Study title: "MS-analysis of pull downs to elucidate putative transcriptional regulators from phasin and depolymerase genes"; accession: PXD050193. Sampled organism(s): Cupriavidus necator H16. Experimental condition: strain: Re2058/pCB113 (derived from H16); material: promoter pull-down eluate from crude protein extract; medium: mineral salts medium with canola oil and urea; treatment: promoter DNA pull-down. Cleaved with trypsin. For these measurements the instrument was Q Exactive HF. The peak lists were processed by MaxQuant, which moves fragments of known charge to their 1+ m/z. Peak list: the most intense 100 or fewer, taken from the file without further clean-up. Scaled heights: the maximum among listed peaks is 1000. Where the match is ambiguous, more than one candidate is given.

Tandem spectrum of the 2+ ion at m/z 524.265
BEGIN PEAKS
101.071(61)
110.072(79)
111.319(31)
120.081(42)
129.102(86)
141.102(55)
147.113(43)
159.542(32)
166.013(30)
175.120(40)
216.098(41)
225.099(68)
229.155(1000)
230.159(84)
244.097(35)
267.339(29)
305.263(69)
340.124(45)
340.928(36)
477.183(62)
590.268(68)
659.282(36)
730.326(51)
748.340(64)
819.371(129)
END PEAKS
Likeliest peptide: SHDHLSAAPL
Confidence in the match: 0.99
Elemental formula: C45H70N14O15 | Source protein: Large ribosomal subunit protein bL32 (rpmF, Q0K8L7) | Taxon: Cupriavidus necator | Neutral mass: 1046.515 Da | Specificity: one end was not made by the enzyme | Order not fixed by the main ion series: S1-H2, S6-A7, P9-L10
Ions assigned: 110.072 [imm(H)] | 225.099 [b(2)] | 229.155 [y(2)] | 230.159 [y(2) 13C] | 340.124 [b(3)] | 477.183 [b(4)] | 590.268 [b(5)] | 659.282 [b(6)-H2O] | 730.326 [b(7)-H2O] | 748.340 [b(7)] | 819.371 [b(8)]